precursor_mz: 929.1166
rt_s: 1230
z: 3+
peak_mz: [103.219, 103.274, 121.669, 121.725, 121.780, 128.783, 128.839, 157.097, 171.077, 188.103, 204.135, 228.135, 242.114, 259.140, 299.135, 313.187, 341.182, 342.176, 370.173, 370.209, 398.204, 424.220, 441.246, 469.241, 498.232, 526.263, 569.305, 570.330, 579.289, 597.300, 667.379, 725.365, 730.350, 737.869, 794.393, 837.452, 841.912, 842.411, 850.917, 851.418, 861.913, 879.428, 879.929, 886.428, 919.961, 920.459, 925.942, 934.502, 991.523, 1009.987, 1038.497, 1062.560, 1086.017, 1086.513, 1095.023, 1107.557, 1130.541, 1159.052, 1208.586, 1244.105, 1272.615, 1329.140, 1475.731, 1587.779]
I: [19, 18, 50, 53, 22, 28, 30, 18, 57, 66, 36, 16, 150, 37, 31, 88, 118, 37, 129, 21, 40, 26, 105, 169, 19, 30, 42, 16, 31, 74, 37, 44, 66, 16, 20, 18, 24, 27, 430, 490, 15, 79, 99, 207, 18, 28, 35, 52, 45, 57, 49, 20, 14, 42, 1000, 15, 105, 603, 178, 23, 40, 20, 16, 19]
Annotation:
mz,ion
1107.557,y13
725.365,y16 2+
861.913,y19 2+
925.942,y21 2+
1009.987,y23 2+
1038.497,y24 2+
1095.023,y25 2+
1130.541,y26 2+
1159.052,y27 2+
1208.586,y28 2+
1244.105,y29 2+
1272.615,y30 2+
1329.140,y31 2+
886.428,y31 3+
242.114,b3
299.135,b4
370.173,b5
469.241,b6
526.263,b7
597.300,b8
1086.017,y25-H2O 2+
1086.513,y25-NH3 2+
579.289,b8-H2O
342.176,a5
441.246,a6
569.305,a8
157.097,internal VG
171.077,internal P(+15.99)G
228.135,internal GAV
341.182,internal P(+15.99)GAV
398.204,internal P(+15.99)GAVG
Ranking:
1. GAP(+15.99)GAVGAP(+15.99)GPAGATGDRGEAGPAGPAGP(+15.99)AGP(+15.99)R (outside chance, 5%)
2. GAP(+15.99)GAVGAP(+15.99)GPAGATGDRGEAGPAGP(+15.99)AGP(+15.99)AGPR (outside chance, 5%)
3. GAP(+15.99)GAVGAP(+15.99)GPAGATGDRGEAGPAGP(+15.99)AGPAGP(+15.99)R (outside chance, 5%)
4. GAP(+15.99)GAVGAP(+15.99)GPAGATGDRGEAGP(+15.99)AGP(+15.99)AGPAGPR (outside chance, 5%)
Measured neutral mass: 2784.328 Da

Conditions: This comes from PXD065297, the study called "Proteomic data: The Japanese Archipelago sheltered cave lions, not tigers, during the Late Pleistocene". Sample details: organism: Panthera tigris; material: bone; setting: modern museum specimen; extract: ammonium bicarbonate extraction, trypsin digestion. Proteolysis was carried out with trypsin. Acquisition: HCD on Orbitrap Exploris 480.